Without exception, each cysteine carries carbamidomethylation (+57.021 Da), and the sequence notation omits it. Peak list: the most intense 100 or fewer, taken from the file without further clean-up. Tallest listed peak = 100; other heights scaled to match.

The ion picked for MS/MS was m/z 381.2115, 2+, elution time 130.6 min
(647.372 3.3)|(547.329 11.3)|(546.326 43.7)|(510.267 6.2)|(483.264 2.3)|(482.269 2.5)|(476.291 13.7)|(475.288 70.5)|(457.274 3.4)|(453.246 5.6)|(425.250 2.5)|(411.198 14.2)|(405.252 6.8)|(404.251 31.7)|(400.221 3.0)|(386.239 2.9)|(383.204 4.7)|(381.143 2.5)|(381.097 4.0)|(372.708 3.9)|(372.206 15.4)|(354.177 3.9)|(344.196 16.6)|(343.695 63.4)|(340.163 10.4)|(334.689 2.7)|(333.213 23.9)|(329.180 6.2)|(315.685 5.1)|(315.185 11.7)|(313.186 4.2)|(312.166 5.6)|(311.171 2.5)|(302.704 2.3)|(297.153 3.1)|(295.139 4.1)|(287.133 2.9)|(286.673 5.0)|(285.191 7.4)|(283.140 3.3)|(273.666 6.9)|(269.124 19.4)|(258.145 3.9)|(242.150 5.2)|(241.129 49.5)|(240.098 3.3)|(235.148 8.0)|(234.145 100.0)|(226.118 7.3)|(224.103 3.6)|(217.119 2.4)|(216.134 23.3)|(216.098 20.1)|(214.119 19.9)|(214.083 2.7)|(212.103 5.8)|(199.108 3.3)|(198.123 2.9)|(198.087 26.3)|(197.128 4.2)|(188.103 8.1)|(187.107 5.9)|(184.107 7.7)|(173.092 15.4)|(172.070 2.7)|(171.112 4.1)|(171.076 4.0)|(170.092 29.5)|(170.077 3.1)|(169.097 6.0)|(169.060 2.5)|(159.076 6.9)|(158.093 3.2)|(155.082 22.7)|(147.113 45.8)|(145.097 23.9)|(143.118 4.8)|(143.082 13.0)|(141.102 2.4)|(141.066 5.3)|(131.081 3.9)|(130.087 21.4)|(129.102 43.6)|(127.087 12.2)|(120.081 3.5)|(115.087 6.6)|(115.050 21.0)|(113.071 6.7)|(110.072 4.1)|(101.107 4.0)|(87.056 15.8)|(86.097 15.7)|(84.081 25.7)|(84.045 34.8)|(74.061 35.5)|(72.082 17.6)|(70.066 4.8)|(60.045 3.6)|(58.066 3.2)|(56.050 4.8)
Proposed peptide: GGTAAAVSK
Probability correct: 99%
Other contenders: nothing close
Theoretical neutral mass: 760.4079 Da
Cleavages seen: 7 of 8
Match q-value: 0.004
Neutral mass: 760.408 Da
Residues the ladder does not order: none
Fragment annotation:
147.113 → y1
234.145 → y2
333.213 → y3
404.251 → y4
475.288 → y5
546.326 → y6
273.666 → y6 2+
647.372 → y7
115.050 → b2
216.098 → b3
287.133 → b4
129.102 → y1-H2O
130.087 → y1-NH3
216.134 → y2-H2O
217.119 → y2-NH3
386.239 → y4-H2O
457.274 → y5-H2O
315.185 → y7-H2O 2+
343.695 → y8-H2O 2+
198.087 → b3-H2O
269.124 → b4-H2O
340.163 → b5-H2O
411.198 → b6-H2O
510.267 → b7-H2O
87.056 → a2
188.103 → a3
372.206 → prec-H2O 2+
115.087 → int AA-CO
131.081 → int GT-CO
141.066 → int GT-H2O
143.082 → int AA
143.118 → int AV-CO
145.097 → int TA-CO
155.082 → int TA-H2O
159.076 → int GT
169.097 → int VS-H2O
171.112 → int AV
173.092 → int TA
187.107 → int VS
214.119 → int AAA
242.150 → int AAV
258.145 → int AVS
313.186 → int AAAV
329.180 → int AAVS
60.045 → imm(S)
72.082 → imm(V)
74.061 → imm(T)
84.081 → imm(K-NH3)
101.107 → imm(K)
235.148 → y2 iso1
315.685 → y7-H2O 2+ iso1
344.196 → y8-H2O 2+ iso1
372.708 → prec-H2O 2+ iso1
405.252 → y4 iso1
476.291 → y5 iso1
547.329 → y6 iso1

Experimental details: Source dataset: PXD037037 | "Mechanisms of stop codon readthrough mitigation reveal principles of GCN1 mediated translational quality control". Organisms in this study: Caenorhabditis elegans and Homo sapiens. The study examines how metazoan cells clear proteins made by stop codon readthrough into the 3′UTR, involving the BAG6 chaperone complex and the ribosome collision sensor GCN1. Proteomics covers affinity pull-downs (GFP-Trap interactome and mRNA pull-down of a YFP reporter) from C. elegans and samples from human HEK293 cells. Protease used: trypsin. Fragmentation by HCD; spectra measured on Q Exactive HF.